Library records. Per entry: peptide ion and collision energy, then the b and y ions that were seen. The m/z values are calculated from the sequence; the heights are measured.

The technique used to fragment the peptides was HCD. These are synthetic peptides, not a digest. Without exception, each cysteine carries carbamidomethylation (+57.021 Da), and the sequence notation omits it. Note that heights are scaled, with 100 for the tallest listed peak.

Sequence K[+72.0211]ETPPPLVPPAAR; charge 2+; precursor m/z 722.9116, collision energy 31
(175.119,13) (y1)
(317.193,1) (y3)
(330.166,34) (b2)
(410.756,10) (y8 2+)
(414.246,5) (y4)
(431.214,51) (b3)
(459.282,74) (y9 2+)
(507.808,83) (y10 2+)
(511.299,100) (y5)
(516.292,1) (b9 2+)
(528.266,4) (b4)
(558.332,10) (y11 2+)
(610.367,16) (y6)
(625.319,2) (b5)
(820.504,36) (y8)
(917.557,48) (y9)
(934.524,5) (b8)
(1014.609,60) (y10)
(1115.657,18) (y11)
(1244.700,2) (y12)

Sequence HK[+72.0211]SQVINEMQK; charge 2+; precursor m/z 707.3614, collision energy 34
(147.113,34) (y1)
(275.171,22) (y2)
(338.182,100) (b2)
(406.212,35) (y3)
(425.214,8) (b3)
(504.759,18) (b8 2+)
(535.254,15) (y4)
(553.273,19) (b4)
(649.297,33) (y5)
(652.341,38) (b5)
(762.381,23) (y6)
(765.425,39) (b6)
(861.450,12) (y7)
(879.468,16) (b7)
(989.508,8) (y8)
(1008.511,41) (b8)
(1076.541,88) (y9)
(1139.551,25) (b9)
(1267.610,8) (b10)
(1276.657,31) (y10)

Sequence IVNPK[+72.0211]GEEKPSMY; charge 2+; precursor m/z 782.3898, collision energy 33
(182.081,9) (y1)
(213.160,55) (b2)
(313.122,12) (y2)
(327.203,24) (b3)
(400.154,1) (y3)
(424.255,1) (b4)
(497.206,32) (y4)
(570.766,5) (y9 2+)
(619.292,100) (y10 2+)
(624.372,1) (b5)
(625.301,18) (y5)
(676.314,9) (y11 2+)
(681.393,1) (b6)
(754.344,11) (y6)
(883.387,6) (y7)
(939.478,2) (b8)
(940.408,51) (y8)
(1140.524,17) (y9)
(1237.577,69) (y10)
(1351.620,15) (y11)
(1450.688,2) (y12)